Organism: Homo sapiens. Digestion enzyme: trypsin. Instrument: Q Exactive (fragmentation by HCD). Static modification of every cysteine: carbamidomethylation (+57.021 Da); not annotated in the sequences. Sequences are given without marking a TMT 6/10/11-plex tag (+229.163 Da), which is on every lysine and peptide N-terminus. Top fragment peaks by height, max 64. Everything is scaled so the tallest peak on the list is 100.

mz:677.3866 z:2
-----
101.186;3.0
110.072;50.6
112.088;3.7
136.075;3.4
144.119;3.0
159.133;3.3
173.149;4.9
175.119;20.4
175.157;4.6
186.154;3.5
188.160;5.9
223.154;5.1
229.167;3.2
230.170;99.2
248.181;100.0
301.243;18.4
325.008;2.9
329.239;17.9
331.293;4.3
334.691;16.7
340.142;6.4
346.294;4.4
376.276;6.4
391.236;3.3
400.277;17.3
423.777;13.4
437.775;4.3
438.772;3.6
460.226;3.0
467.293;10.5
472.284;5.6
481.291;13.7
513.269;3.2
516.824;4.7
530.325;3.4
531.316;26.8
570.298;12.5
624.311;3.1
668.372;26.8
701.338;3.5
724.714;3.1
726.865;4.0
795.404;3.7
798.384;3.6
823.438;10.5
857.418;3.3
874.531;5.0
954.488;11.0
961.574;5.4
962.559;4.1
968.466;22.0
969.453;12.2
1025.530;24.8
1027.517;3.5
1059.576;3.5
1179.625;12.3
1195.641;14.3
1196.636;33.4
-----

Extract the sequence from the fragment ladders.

A neutral mass of 1352.759 Da follows from the precursor at m/z 677.3866 with charge 2+.

y ladder, read from the C-terminal end, beginning with water plus a proton (19.018):
y1 175.119: +156.101 = R
y(n) 460.226: +285.107 = a gap of unknown composition
y(n) 954.488: +494.262 = a gap of unknown composition
y(n) 1025.530: +71.042 = A
From the end of the y ladder to the whole peptide (MH+): 328.24 = V with the terminal +229.16

b ladder (N-terminus first), start = proton (1.007):
b1 329.239: +328.232 = V with the terminal +229.16
b2 400.277: +71.038 = A
b3 531.316: +131.039 = M
b4 668.372: +137.056 = H

Between the cleavages of b 668.372 and y 460.226, by the precursor mass: 226.18 = maybe L/I + L/I

These singly charged ions give only part of the sequence: VAMH[226.18][285.107]R.

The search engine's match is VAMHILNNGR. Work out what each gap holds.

226.18 = IL (calculated 226.168)
285.107 = NNG (calculated 285.107)
Peptide mass: 1352.755 Da (calculated).

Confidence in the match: very strong, 99%
Explained peaks: 230.170 intact tag, 110.072 imm(H), 531.316 b3, 668.372 b4, 1025.530 y9, 175.119 y1, 301.243 a1, 329.239 b1, 400.277 b2, 954.488 y8, 340.142 internal AMH, 112.088 imm(R-NH3), 438.772 b6-H2O++, 391.236 b5++, 513.269 y9++, 460.226 y4